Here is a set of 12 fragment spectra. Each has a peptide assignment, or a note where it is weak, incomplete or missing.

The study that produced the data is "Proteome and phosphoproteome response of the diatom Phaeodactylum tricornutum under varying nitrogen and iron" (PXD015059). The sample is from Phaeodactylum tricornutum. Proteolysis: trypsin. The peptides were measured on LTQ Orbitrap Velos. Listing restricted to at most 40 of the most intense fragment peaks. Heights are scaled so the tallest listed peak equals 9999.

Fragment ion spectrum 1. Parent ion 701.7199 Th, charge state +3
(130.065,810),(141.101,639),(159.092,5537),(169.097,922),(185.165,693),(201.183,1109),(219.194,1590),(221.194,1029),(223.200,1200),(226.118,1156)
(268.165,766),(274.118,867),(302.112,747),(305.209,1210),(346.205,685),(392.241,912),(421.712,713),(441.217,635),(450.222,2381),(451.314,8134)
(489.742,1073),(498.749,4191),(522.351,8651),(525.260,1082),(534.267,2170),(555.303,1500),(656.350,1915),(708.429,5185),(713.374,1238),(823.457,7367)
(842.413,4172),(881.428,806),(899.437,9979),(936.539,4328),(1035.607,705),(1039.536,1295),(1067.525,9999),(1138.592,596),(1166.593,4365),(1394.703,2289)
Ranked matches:
1) (+304.21)-SYTGEGPAVIDWAK(+304.21) picked at isotope +1 [99%]
Explained intensity: 82%; Residues the ladder does not order: P7-A8
Fragment annotation: {"y1": 451.314, "y2": 522.351, "y3": 708.429, "y4": 823.457, "y5": 936.539, "y6": 1035.607, "b1": 392.241, "b2": 555.303, "b3": 656.350, "b4": 713.374, "b5": 842.413, "b6": 899.437, "b8": 1067.525, "b9": 1166.593, "b11": 1394.703, "y3-NH3(2+)": 346.205, "b6-H2O": 881.428, "a8": 1039.536, "a9": 1138.592, "internal PA-CO": 141.101, "internal PA": 169.097, "internal GPA": 226.118, "internal PAV": 268.165, "internal DW-CO": 274.118, "internal DW": 302.112, "W immonium": 159.092, "whole tag": 305.209}

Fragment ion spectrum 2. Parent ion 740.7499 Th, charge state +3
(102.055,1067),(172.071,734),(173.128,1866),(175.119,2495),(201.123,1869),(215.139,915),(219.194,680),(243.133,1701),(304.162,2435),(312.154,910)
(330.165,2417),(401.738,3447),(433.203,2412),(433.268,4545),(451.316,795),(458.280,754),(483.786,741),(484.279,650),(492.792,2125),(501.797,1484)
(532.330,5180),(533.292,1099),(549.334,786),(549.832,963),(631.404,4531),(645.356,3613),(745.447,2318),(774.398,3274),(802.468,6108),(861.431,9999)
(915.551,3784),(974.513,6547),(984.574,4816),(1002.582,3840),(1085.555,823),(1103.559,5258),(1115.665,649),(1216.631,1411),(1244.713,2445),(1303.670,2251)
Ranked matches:
1) (+304.21)-QVVNGLSLEISELVEER picked at isotope +2 [99%]
Explained intensity: 87%; Residues the ladder does not order: L13-V14
Fragment annotation: {"y1": 175.119, "y2": 304.162, "y3": 433.203, "y5": 645.356, "y6": 774.398, "y7": 861.431, "y8": 974.513, "y9": 1103.559, "y10": 1216.631, "y11": 1303.670, "b1": 433.268, "b2": 532.330, "b3": 631.404, "b4": 745.447, "b5": 802.468, "b6": 915.551, "b7": 1002.582, "b8": 1115.665, "b9": 1244.713, "y9-H2O": 1085.555, "b7-H2O": 984.574, "internal NG": 172.071, "internal LS-CO": 173.128, "internal LS": 201.123, "internal LE-CO": 215.139, "internal LE": 243.133, "internal SLE-H2O": 312.154, "internal SLE": 330.165, "E immonium": 102.055}

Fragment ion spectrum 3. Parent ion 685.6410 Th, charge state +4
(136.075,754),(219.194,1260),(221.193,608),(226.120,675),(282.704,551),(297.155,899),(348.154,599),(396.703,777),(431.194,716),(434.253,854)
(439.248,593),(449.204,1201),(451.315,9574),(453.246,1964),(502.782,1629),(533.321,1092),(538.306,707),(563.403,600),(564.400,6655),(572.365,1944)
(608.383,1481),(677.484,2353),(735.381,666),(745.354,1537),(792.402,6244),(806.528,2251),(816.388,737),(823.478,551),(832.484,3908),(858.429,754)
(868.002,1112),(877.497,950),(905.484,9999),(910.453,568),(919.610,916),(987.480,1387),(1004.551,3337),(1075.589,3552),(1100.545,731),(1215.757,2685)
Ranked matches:
1) (+304.21)-EVSDGIVAPSYTPQALEILK(+304.21) picked at isotope +1 [99%]
Explained intensity: 78%; Residues the ladder does not order: S3-D4, P9-T12, P13-A15
Fragment annotation: {"y1": 451.315, "y2": 564.400, "y2(2+)": 282.704, "y3": 677.484, "y4": 806.528, "y5": 919.610, "y8": 1215.757, "y8(2+)": 608.383, "y12(2+)": 832.484, "y13(2+)": 868.002, "b1": 434.253, "b2": 533.321, "b4": 735.381, "b5": 792.402, "b6": 905.484, "b7": 1004.551, "b8": 1075.589, "y12-H2O(2+)": 823.478, "internal PQ": 226.120, "internal PQA": 297.155, "internal PSY": 348.154, "internal PSYT": 449.204, "Y immonium": 136.075}

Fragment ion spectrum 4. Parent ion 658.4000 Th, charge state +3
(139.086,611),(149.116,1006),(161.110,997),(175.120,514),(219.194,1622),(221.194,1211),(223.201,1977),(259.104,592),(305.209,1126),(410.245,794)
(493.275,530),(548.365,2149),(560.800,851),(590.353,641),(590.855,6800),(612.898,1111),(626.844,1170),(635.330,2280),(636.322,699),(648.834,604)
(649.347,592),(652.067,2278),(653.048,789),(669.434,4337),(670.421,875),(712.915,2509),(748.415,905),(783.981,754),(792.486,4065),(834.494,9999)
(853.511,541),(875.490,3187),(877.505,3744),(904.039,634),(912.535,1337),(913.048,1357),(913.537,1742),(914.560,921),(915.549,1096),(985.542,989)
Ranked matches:
1) (+304.21)-TNDIK(+304.21)PFPK(+304.21) picked at isotope +1 [95%]
Explained intensity: 40%; Residues the ladder does not order: N2-D3, P6-F7, P8-K9
Fragment annotation: {"y2": 548.365, "y4": 792.486, "y5(2+)": 612.898, "y6(2+)": 669.434, "y8(2+)": 783.981, "b3": 635.330, "b4": 748.415, "b5(2+)": 590.855, "b7(2+)": 712.915, "precursor-H2O(3+)": 652.067, "whole tag": 305.209}

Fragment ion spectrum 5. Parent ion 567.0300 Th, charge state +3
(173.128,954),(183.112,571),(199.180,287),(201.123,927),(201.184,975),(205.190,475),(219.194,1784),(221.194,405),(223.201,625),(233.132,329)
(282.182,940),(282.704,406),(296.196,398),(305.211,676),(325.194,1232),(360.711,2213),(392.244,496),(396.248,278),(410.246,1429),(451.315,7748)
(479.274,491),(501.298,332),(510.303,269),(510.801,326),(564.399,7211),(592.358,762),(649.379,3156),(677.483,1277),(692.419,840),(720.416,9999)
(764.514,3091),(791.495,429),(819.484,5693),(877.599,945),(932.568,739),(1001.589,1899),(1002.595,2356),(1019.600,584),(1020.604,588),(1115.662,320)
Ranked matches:
1) (+304.21)-SSLGAVLSLLK(+304.21) picked at isotope +3 [99%]
Explained intensity: 80%; Residues the ladder does not order: none
Fragment annotation: {"y1": 451.315, "y2": 564.399, "y2(2+)": 282.704, "y3": 677.483, "y4": 764.514, "y5": 877.599, "b1": 392.244, "b2": 479.274, "b3": 592.358, "b4": 649.379, "b5": 720.416, "b6": 819.484, "b7": 932.568, "b8": 1019.600, "b8-H2O": 1001.589, "a5": 692.419, "internal SL-CO": 173.128, "internal SL-H2O": 183.112, "internal SL": 201.123, "whole tag": 305.211, "b8-H2O iso1": 1002.595, "b8 iso1": 1020.604}

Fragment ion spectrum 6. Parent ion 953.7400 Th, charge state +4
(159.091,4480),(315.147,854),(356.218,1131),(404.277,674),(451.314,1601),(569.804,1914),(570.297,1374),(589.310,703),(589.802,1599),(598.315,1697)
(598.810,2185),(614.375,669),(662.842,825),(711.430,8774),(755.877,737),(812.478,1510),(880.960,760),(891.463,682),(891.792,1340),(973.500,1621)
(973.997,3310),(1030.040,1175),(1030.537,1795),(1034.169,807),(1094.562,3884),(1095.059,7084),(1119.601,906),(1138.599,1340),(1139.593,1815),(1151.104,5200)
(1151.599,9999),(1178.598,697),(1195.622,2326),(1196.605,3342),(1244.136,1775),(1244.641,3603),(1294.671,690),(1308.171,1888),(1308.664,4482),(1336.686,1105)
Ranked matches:
1) (+304.21)-VQVVM(+15.99)NTEGRPLDADIELWQGPDN(+0.98)TPYK(+304.21) picked at isotope +1 [35%]
2) (+304.21)-VQVVM(+15.99)NTEGRPLDADIELWQGPDNTPYK(+304.21) picked at isotope +2 [30%]
3) (+304.21)-VQVVM(+15.99)N(+0.98)TEGRPLDADIELWQGPDNTPYK(+304.21) picked at isotope +1 [15%]
Deamidation and a 13C precursor both add about 1 Da.
Fragment annotation (best match): {"y1": 451.314, "y2": 614.375, "y3": 711.430, "y3(2+)": 356.218, "y4": 812.478, "y7": 1139.593, "y7(2+)": 570.297, "y8": 1196.605, "y8(2+)": 598.810, "y9(2+)": 662.842, "y10(2+)": 755.877, "b1": 404.277, "b15(2+)": 973.500, "b16(2+)": 1030.040, "b17(2+)": 1094.562, "b18(2+)": 1151.104, "b19(2+)": 1244.136, "b20(2+)": 1308.171, "b21(2+)": 1336.686, "y8-H2O": 1178.598, "y8-H2O(2+)": 589.802, "internal WQ": 315.147, "W immonium": 159.091, "b15(2+) iso1": 973.997, "b16(2+) iso1": 1030.537, "b17(2+) iso1": 1095.059, "b18(2+) iso1": 1151.599, "b19(2+) iso1": 1244.641, "b20(2+) iso1": 1308.664}

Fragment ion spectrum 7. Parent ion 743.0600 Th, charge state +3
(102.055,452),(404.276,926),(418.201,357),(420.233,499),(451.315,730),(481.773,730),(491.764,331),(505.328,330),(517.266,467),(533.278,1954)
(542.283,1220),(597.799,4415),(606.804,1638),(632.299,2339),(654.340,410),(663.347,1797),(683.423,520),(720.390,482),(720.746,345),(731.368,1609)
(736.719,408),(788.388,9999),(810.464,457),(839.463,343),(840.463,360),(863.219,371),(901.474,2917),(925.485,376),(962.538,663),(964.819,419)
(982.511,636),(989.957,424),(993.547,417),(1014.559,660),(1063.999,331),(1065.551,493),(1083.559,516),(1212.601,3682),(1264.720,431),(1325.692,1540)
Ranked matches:
1) (+304.21)-VTFSADGTQ(+0.98)LLGVDVDGAR picked at isotope +1 [90%]
Explained intensity: 59%; Residues the ladder does not order: F3-A5, D16-R19
Fragment annotation: {"y4": 418.201, "y5": 517.266, "y6": 632.299, "y7": 731.368, "y8": 788.388, "y9": 901.474, "y10": 1014.559, "b1": 404.276, "b2": 505.328, "b5": 810.464, "b6": 925.485, "b7": 982.511, "b8": 1083.559, "b9": 1212.601, "b10": 1325.692, "b8-H2O": 1065.551, "precursor-H2O(3+)": 736.719}

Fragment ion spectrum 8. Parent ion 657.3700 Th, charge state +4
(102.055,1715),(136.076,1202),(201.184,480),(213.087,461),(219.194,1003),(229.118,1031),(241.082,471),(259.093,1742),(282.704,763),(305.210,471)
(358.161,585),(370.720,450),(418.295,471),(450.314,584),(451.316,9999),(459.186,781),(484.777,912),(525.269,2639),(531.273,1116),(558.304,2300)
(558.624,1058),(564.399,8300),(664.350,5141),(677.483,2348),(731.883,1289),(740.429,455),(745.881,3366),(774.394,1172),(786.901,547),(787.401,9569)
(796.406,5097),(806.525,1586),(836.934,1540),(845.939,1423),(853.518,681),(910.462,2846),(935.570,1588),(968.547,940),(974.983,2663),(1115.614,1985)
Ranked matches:
1) (+304.21)-IANHIDFPDYTVEELLK(+304.21) picked at isotope +1 [99%]
Explained intensity: 87%; Residues the ladder does not order: A2-H4, P8-D9
Fragment annotation: {"y1": 451.316, "y2": 564.399, "y2(2+)": 282.704, "y3": 677.483, "y4": 806.525, "y5": 935.570, "b1": 418.295, "b4": 740.429, "b4(2+)": 370.720, "b5": 853.518, "b6": 968.547, "b6(2+)": 484.777, "b7": 1115.614, "b7(2+)": 558.304, "b9(2+)": 664.350, "b10(2+)": 745.881, "b11(2+)": 796.406, "b12(2+)": 845.939, "b13(2+)": 910.462, "b14(2+)": 974.983, "b11-H2O(2+)": 787.401, "b12-H2O(2+)": 836.934, "internal PD": 213.087, "internal ID": 229.118, "internal EE-H2O": 241.082, "internal EE": 259.093, "internal VEE": 358.161, "E immonium": 102.055, "Y immonium": 136.076, "whole tag": 305.210}

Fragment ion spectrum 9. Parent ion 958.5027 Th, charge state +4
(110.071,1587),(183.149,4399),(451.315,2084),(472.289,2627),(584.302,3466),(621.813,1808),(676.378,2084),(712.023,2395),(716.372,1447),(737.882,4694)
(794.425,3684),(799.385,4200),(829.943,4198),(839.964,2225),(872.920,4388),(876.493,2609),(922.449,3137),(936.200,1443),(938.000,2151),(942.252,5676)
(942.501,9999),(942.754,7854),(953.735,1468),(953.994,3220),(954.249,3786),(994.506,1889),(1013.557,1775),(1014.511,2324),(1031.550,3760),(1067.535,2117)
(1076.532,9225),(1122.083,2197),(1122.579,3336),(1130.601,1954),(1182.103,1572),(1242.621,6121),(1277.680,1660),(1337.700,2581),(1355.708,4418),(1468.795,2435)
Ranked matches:
1) (+304.21)-SFDQISNAVAHIASTGTM(+15.99)PIILGGDHSIGFPTVR picked at isotope +1 [90%]
Explained intensity: 73%; Residues the ladder does not order: S1-A10, S14-M18, P19-I20, G23-D25, G29-F30, P31-R34
Fragment annotation: {"y4": 472.289, "y6": 676.378, "y8": 876.493, "y9": 1013.557, "y12": 1242.621, "y12(2+)": 621.813, "y13": 1355.708, "y14": 1468.795, "y16(2+)": 839.964, "y22(2+)": 1122.083, "b10": 1337.700, "b11(2+)": 737.882, "b12(2+)": 794.425, "b13(2+)": 829.943, "b18(2+)": 1076.532, "b27(3+)": 1014.511, "y11-H2O(2+)": 584.302, "b17-NH3(2+)": 994.506, "b18-H2O(2+)": 1067.535, "precursor-CH4SO(4+)": 942.252, "precursor-NH3(4+)": 953.994, "H immonium": 110.071, "precursor-CH4SO(4+) iso1": 942.501, "precursor-CH4SO(4+) iso2": 942.754, "precursor-NH3(4+) iso1": 954.249, "y22(2+) iso1": 1122.579}

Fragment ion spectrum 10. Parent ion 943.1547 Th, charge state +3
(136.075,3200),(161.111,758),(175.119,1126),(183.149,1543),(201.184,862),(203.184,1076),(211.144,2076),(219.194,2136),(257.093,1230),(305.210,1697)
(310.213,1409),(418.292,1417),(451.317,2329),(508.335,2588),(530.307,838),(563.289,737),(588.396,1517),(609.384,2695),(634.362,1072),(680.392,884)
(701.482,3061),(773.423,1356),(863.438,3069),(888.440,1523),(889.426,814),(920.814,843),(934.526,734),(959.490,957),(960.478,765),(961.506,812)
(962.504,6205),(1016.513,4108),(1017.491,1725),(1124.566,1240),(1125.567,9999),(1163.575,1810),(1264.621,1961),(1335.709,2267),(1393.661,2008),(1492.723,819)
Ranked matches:
1) (+304.21)-TIDNDVYPIVQ(+0.98)TFGADTAAVQGAR [80%]
2) (+304.21)-TIDNDVYPIVQTFGADTAAVQGAR picked at isotope +1 [10%]
Deamidation and a 13C precursor both add about 1 Da.
Fragment annotation (best match): {"y1": 175.119, "y5": 530.307, "y8": 773.423, "y9": 888.440, "y10": 959.490, "y11": 1016.513, "y12": 1163.575, "y13": 1264.621, "y14": 1393.661, "y15": 1492.723, "b3": 634.362, "b5": 863.438, "b6": 962.504, "b7": 1125.567, "b9": 1335.709, "internal PI-CO": 183.149, "internal PI": 211.144, "internal PIV": 310.213, "Y immonium": 136.075, "whole tag": 305.210}

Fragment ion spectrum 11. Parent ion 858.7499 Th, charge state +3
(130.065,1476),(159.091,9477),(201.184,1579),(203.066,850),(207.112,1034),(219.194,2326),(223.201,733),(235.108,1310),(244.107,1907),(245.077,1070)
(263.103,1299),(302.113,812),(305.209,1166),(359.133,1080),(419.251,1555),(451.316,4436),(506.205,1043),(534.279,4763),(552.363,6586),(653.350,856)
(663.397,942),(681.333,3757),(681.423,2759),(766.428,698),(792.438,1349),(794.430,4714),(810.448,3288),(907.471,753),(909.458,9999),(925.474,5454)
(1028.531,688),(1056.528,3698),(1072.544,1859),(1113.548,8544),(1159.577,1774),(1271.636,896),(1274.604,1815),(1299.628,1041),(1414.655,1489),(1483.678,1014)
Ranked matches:
1) (+304.21)-NDFIDFGWDSFDEETK(+304.21) picked at isotope +1 [99%]
Explained intensity: 87%; Residues the ladder does not order: F3-I4
Fragment annotation: {"y1": 451.316, "y2": 552.363, "y4": 810.448, "y5": 925.474, "y6": 1072.544, "y7": 1159.577, "y8": 1274.604, "b1": 419.251, "b2": 534.279, "b4": 794.430, "b5": 909.458, "b6": 1056.528, "b7": 1113.548, "b8": 1299.628, "b9": 1414.655, "y3-H2O": 663.397, "y4-H2O": 792.438, "y5-H2O": 907.471, "b10-H2O": 1483.678, "a3": 653.350, "a6": 1028.531, "a8": 1271.636, "internal DS": 203.066, "internal SF-CO": 207.112, "internal SF": 235.108, "internal GW": 244.107, "internal DE": 245.077, "internal DF": 263.103, "internal WD": 302.113, "internal GWD": 359.133, "internal DFGW": 506.205, "W immonium": 159.091, "whole tag": 305.209}

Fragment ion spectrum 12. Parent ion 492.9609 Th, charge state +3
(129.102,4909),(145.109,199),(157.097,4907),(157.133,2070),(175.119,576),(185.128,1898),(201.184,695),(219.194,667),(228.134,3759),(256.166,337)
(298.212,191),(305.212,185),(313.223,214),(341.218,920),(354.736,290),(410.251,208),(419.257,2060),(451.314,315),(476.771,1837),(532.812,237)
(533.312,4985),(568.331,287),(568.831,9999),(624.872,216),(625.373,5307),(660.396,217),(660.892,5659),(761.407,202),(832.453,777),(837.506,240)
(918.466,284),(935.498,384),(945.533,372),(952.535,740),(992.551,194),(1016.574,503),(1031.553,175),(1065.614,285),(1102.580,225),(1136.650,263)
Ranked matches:
1) QALVLDALGAPRPR [80%]
Fragment annotation: {"y1": 175.119, "y8": 837.506, "y8(2+)": 419.257, "y9(2+)": 476.771, "y10": 1065.614, "y10(2+)": 533.312, "y9-NH3": 935.498}